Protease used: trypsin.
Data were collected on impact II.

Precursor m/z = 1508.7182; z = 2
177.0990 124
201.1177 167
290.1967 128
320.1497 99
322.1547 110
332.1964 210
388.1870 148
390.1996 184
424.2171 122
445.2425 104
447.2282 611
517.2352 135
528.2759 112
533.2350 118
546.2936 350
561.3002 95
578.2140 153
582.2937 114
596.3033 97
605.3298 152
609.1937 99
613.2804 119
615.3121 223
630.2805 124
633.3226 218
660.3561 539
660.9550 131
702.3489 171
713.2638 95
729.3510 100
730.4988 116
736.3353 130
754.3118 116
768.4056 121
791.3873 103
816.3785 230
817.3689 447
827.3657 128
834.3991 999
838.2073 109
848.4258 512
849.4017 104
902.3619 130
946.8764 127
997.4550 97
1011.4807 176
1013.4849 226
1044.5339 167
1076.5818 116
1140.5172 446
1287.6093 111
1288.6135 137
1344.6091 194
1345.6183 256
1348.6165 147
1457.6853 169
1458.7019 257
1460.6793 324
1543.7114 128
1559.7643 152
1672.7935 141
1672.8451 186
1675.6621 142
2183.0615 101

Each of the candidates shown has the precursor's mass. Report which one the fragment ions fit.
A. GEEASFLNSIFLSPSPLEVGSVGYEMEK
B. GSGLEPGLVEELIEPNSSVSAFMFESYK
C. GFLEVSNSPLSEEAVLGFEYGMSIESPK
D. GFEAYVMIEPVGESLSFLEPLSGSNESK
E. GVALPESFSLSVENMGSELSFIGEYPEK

GFLEVSNSPLSEEAVLGFEYGMSIESPK, candidate C. Count of matched b and y ions: 0 for A, 0 for B, 17 for C, 0 for D and 0 for E.

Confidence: 0.99
What each peak is:
177.0990 → a2
390.1996 → internal FLE
447.2282 → b4
528.2759 → b5-H2O
546.2936 → b5
605.3298 → a6
615.3121 → b6-H2O
633.3226 → b6
660.3561 → y6
729.3510 → b7-H2O
791.3873 → y7
816.3785 → b8-H2O
817.3689 → b8-NH3
834.3991 → b8
848.4258 → y8
1011.4807 → y9
1044.5339 → b10
1140.5172 → y10
1287.6093 → y11
1288.6135 → y11 isotope
1344.6091 → y12
1345.6183 → y12 isotope
1457.6853 → y13
1460.6793 → b14
1559.7643 → b15
1672.8451 → b16
2183.0615 → y20